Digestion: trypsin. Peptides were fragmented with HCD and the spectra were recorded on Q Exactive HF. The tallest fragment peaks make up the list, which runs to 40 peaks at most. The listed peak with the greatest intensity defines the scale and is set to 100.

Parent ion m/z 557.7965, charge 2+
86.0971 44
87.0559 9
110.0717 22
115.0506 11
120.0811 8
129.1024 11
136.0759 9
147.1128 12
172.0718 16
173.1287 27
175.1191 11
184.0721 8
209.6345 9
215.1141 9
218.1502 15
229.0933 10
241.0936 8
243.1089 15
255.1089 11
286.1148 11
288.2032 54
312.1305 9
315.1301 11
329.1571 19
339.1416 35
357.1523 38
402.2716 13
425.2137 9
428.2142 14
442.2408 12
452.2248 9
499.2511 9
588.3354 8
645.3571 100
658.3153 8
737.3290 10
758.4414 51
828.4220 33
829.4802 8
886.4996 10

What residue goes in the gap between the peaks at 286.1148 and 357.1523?
The observed gap, 71.0375, agrees with the residue mass of alanine (A), 71.0371.

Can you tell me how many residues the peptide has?
A total of 14 residues.

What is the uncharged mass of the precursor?
From (m/z − 1.00728) × 2 we get 1113.578 Da.

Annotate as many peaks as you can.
[(147.11, "y1 +K"), (218.15, "y2 +A"), (402.27, "y4 +AL"), (588.34, "y6 +AD"), (645.36, "y7 +G"), (758.44, "y8 +I"), (829.48, "y9 +A"), (886.50, "y10 +G"), (115.05, "b2 +GG"), (172.07, "b3 +G"), (229.09, "b4 +G"), (286.11, "b5 +G"), (357.15, "b6 +A"), (129.10, "y1-H2O"), (339.14, "b6-H2O"), (452.22, "b7-H2O"), (87.06, "a2"), (329.16, "a6"), (243.11, "internal GGGA"), (315.13, "internal GADA"), (86.10, "imm(L/I)")]

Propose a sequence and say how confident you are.
#1 GGGGGAIGADALAK - very high, 99%

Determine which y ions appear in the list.
y1, y2, y4, y6, y7, y8, y9 and y10.

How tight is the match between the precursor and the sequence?
Calc. m/z 557.7962, error +0.5 ppm.